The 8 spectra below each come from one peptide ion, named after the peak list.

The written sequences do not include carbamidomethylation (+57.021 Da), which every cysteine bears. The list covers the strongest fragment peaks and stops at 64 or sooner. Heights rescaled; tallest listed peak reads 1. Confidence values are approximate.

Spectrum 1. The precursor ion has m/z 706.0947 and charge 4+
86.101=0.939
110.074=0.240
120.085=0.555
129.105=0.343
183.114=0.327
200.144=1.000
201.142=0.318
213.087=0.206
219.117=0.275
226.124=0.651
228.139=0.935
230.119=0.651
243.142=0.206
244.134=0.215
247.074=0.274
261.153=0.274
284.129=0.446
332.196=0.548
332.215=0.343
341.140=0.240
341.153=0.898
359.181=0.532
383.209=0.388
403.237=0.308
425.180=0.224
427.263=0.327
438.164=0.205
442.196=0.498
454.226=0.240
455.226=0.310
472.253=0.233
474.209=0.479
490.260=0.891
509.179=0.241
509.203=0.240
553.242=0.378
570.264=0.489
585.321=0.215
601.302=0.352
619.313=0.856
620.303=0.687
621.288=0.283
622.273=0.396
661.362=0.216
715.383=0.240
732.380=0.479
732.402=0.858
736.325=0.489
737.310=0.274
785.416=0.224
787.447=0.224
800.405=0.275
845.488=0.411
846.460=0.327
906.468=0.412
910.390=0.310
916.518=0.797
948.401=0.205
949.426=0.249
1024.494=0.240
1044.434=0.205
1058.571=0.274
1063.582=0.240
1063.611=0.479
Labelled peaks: y_1-H2O (129.105), a_2 (200.144), b_2 (228.139), y_2-NH3 (244.134), y_2 (261.153), y_3 (332.196), b_3 (359.181), y_4 (403.237), internal-ALLE (427.263), internal-DPQT (442.196), y_5-H2O (472.253), b_4 (474.209), y_5 (490.260), internal-MDFD (509.179), y_6-H2O (601.302), y_6 (619.313), b_5 (621.288), y_7-NH3 (715.383), y_7 (732.380), y_8 (845.488), y_9 (916.518), b_9-H2O (1044.434), y_10 (1063.582)
Assignment: NLMDFDPQTDQPDQLFALLESAANK (99%)
Elemental formula: C123H189N31O43S; Precursor error: +7.8 ppm; Order not fixed by the main ion series: N1-L2, D6-L15, N24-K25

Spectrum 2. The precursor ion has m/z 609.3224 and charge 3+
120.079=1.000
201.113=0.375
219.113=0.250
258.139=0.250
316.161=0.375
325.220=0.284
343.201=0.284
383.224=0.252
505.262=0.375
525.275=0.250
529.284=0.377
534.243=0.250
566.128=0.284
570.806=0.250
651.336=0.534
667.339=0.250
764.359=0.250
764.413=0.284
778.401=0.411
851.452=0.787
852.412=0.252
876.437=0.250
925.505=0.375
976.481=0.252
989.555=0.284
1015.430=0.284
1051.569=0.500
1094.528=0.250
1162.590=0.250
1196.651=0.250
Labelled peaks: immonium F (120.079), b_2 (219.113), internal-LQT (343.201), y_4-NH3 (505.262), y_5 (651.336), y_6 (764.413), y_7 (851.452), y_9 (1051.569), y_10-NH3 (1162.590)
Assignment: AFPAFLQTVSLEDFLK (90%)
Elemental formula: C88H132N18O24; Precursor error: -11.4 ppm; Order not fixed by the main ion series: A1-F2, P3-Q7, T8-V9, E12-K16

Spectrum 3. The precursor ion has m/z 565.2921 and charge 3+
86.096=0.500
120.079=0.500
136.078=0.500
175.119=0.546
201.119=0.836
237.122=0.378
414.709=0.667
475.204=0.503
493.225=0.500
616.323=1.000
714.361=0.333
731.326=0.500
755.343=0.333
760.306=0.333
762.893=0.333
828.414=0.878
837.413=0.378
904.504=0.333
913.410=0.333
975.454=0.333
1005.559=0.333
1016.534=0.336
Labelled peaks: immonium L/I (86.096), immonium F (120.079), immonium Y (136.078), y_1 (175.119), a_2 (237.122), y_7^2 (414.709), b_4 (493.225), y_5 (616.323), y_7 (828.414), y_8 (975.454)
Assignment: TYIDLIFPDCLAPR (90%)
Elemental formula: C78H120N18O22S; Precursor error: -0.0 ppm; Order not fixed by the main ion series: T1-D4, P8-D9, C10-P13

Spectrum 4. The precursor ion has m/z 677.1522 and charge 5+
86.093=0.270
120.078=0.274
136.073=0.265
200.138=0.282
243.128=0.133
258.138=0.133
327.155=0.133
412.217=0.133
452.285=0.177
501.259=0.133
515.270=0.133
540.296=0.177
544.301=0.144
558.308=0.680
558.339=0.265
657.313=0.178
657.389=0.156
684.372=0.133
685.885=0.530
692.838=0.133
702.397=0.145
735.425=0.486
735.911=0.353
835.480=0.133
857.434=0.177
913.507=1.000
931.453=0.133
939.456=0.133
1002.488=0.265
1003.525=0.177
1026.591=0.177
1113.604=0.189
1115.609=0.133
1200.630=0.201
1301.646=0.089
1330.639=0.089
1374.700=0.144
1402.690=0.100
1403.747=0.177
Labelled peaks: immonium Y (136.073), internal-AK (200.138), internal-PDAK (412.217), y_6 (657.389), y_20^3 (684.372), y_14^2 (685.885), b_13-H2O^2 (692.838), y_15^2 (735.425), y_17^2 (835.480), y_9 (913.507), b_9 (1002.488), y_10 (1026.591), y_11 (1113.604), a_13 (1374.700), b_13 (1402.690), b_27-H2O^2 (1403.747)
Assignment: ASLDRPFTNLESAFYSIVGLSSLGAQVPDAKK (90%)
Elemental formula: C152H241N39O48; Precursor error: -10.9 ppm; Order not fixed by the main ion series: A1-N9, L10-S12, F14-Y15, S16-I17, G19-S21, G24-Q26, V27-K32

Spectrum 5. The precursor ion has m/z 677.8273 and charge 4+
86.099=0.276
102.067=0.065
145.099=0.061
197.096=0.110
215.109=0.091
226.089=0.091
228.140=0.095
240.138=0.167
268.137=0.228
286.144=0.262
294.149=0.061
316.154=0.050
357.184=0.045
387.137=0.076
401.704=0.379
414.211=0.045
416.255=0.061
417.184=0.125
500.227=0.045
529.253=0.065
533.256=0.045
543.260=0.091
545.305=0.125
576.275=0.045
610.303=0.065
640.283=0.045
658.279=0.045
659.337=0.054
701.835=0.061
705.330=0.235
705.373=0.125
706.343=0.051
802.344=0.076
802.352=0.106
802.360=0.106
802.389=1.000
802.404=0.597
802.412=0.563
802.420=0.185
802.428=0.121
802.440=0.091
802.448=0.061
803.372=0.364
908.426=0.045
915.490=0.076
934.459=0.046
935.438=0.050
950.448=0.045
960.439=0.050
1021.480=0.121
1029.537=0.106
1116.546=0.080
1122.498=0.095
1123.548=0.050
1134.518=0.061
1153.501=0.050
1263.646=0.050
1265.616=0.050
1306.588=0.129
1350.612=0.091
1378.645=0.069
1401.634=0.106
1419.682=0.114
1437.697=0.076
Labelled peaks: immonium L/I (86.099), b_2-H2O (197.096), b_3 (286.144), internal-LDS (316.154), internal-PCE (387.137), y_6^2 (401.704), y_3 (416.255), b_4 (417.184), internal-YLEH (543.260), y_4 (545.305), y_5 (705.330), y_6 (802.389), y_7 (915.490), y_15-NH3^2 (935.438), y_8 (1029.537), b_9 (1122.498), b_11 (1350.612)
Assignment: [Acetyl]-ATAMYLEHYLDSIENLPCELQR (90%)
Elemental formula: C118H182N30O39S2; Precursor error: +6.6 ppm; Order not fixed by the main ion series: A1-A3, Y5-Y9, L10-D11, S12-E14, L20-R22

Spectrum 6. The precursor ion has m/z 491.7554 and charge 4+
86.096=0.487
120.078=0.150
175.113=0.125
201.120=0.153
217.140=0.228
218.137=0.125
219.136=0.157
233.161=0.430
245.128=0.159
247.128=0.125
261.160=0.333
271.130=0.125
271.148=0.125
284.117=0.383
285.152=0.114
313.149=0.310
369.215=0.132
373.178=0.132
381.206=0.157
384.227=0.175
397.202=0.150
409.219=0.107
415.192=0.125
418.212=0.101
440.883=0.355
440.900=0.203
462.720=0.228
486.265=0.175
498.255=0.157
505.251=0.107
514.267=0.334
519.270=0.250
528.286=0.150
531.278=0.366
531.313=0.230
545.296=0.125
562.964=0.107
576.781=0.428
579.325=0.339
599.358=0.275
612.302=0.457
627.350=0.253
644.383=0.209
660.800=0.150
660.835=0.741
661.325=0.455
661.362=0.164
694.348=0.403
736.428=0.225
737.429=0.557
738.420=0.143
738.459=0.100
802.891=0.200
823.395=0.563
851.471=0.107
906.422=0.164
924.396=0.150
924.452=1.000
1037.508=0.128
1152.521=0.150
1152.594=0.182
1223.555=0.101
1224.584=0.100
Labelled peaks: immonium L/I (86.096), a_2 (233.161), b_2 (261.160), internal-VGNL (384.227), internal-FVGN (418.212), y_11^3 (440.883), y_7^2 (462.720), internal-PADIT (498.255), b_5-NH3 (514.267), y_8^2 (519.270), y_9^2 (576.781), y_4 (579.325), y_10^2 (612.302), b_6-NH3 (627.350), b_6 (644.383), y_11^2 (660.835), y_5 (694.348), y_14^2 (802.891), y_6 (823.395), y_7-H2O (906.422), y_7 (924.452), y_8 (1037.508)
Assignment: LFVGNLPADITEDEFKR (99%)
Elemental formula: C89H138N22O28; Precursor error: -6.4 ppm; Order not fixed by the main ion series: L1-F2, G4-L6, E14-R17

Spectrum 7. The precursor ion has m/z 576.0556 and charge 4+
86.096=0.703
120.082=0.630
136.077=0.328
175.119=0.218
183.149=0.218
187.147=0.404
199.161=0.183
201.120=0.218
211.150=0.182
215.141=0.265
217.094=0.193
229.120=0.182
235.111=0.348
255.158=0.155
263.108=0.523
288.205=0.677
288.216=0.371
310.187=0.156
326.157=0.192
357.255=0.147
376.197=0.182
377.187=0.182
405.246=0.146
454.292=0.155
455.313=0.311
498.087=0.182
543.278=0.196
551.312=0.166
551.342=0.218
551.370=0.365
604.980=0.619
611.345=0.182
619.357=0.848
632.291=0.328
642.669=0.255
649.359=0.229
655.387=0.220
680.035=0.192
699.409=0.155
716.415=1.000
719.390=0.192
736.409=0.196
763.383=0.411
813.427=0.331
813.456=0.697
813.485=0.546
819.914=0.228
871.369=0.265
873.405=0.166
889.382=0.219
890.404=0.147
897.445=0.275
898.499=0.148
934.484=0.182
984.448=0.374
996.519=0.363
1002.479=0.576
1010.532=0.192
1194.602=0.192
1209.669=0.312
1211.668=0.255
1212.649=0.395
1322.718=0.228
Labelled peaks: immonium L/I (86.096), immonium F (120.082), immonium Y (136.077), y_1 (175.119), y_5^2 (310.187), y_5 (619.357), b_5 (632.291), y_6 (716.415), y_7 (813.456), b_7-H2O (871.369), b_7 (889.382), b_8-H2O (984.448), b_8 (1002.479), b_10-H2O (1194.602)
Assignment: EAFFHQELPLYIPPPIFSR (90%)
Elemental formula: C113H161N25O27; Precursor error: -2.6 ppm; Order not fixed by the main ion series: E1-H5, Q6-E7, P9-I12, P15-S18

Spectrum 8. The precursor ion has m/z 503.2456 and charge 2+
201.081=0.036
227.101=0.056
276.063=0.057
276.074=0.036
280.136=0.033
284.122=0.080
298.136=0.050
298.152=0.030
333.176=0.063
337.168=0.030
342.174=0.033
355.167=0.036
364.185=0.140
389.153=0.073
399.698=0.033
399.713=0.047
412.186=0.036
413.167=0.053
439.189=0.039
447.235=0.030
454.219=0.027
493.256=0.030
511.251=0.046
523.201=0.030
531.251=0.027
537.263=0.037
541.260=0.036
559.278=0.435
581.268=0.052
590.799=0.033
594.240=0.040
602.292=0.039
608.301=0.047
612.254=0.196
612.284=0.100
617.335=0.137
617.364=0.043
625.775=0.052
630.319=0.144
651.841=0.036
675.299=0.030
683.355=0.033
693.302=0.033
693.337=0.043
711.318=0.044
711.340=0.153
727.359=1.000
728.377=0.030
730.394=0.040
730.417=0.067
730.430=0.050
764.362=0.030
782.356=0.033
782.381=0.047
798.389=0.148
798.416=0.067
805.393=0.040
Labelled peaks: b_2 (276.063), b_3 (389.153), y_4 (447.235), y_6 (617.335), y_7 (730.417)
Assignment: DCLIGSGQR (85%)
Elemental formula: C39H68N14O15S; Precursor error: +5.7 ppm; Order not fixed by the main ion series: D1-C2, I4-G5, S6-R9

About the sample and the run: Sample: Homo sapiens. Digest: trypsin. Measured on TripleTOF 5600.